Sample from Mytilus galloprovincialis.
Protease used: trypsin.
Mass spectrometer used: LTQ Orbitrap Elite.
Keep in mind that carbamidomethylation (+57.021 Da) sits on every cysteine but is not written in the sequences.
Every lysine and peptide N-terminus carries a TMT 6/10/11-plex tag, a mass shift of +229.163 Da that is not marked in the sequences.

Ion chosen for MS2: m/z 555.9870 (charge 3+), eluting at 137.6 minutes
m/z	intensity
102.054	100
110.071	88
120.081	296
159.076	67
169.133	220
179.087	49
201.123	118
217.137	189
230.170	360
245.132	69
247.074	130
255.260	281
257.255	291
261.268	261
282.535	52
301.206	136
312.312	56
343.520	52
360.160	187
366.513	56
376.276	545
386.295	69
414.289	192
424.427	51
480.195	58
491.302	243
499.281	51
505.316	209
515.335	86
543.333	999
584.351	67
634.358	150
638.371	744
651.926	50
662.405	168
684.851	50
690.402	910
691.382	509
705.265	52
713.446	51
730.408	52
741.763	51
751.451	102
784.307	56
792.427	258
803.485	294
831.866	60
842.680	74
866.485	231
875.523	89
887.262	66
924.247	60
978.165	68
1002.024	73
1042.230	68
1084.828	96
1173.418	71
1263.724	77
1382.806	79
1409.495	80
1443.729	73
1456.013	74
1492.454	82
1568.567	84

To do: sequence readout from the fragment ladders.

Neutral precursor mass: 1664.939 Da, from m/z 555.9870 at charge 3+.

y series (read from the C-terminus; start 19.018, water plus a proton):
y1 376.276: +357.258 = K(+229.16)
y2 505.316: +129.040 = E
y3 634.358: +129.042 = E
y4 691.382: +57.024 = G
y5 792.427: +101.045 = T
Delta (MH+ - last y): 873.52 = an unresolved gap

Stepping through the b ions from the N-terminus, beginning from a proton (1.007):
b1 301.206: +300.199 = A with the terminal +229.16
b2 414.289: +113.083 = L/I
b3 543.333: +129.044 = E
b4 690.402: +147.069 = F
b5 803.485: +113.083 = L/I

Between the cleavages of b 803.485 and y 792.427, by the precursor mass: 71.04 = A

AIEFIATGEEK matches; calculated mass 1664.939 Da. Telling L from I takes more than these masses.

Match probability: 0.99
Fragment matches: 543.333 b3, 690.402 b4, 376.276 y1, 691.382 y4, 230.170 cleaved tag, 120.081 immonium F, 803.485 b5, 792.427 y5, 505.316 y2, 414.289 b2, 662.405 a4, 634.358 y3, 301.206 b1, 102.054 immonium E, 515.335 a3, 386.295 a2, 159.076 int TG